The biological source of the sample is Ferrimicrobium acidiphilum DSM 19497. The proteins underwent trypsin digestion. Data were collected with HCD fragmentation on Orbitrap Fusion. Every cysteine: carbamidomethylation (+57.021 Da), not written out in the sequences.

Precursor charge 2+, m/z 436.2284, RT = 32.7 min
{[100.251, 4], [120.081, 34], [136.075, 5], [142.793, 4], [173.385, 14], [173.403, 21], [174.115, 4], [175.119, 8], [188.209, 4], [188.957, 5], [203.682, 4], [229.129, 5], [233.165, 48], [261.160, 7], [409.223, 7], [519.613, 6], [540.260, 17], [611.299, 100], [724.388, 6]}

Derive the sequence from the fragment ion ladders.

The precursor at m/z 436.2284, charge 2+, has a neutral mass of 870.442 Da.

y series, read from the C-terminus, starting from water plus a proton (19.018):
y1 175.119: +156.101 = R
y3 409.223: +234.104 = perhaps A + Y, or F + S, or H + P (order unknown)
y4 540.260: +131.037 = M
y5 611.299: +71.039 = A
y6 724.388: +113.089 = L/I
Remainder from the last y ion to MH+: 147.06 = F

So far the sequence reads FLAM[gap 234.104]R, with masses in place of the unread parts. Leu and Ile weigh the same, so both are written L.

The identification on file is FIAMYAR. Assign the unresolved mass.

234.104 = YA (calculated 234.100)
Its calculated mass is 870.442 Da, and the precursor gives 870.442.

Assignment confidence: 0.99
Fragment matches:
  611.30 y5
  233.17 a2
  120.08 imm F
  540.26 y4
  175.12 y1
  409.22 y3
  261.16 b2
  724.39 y6
  229.13 y2-NH3
  136.08 imm Y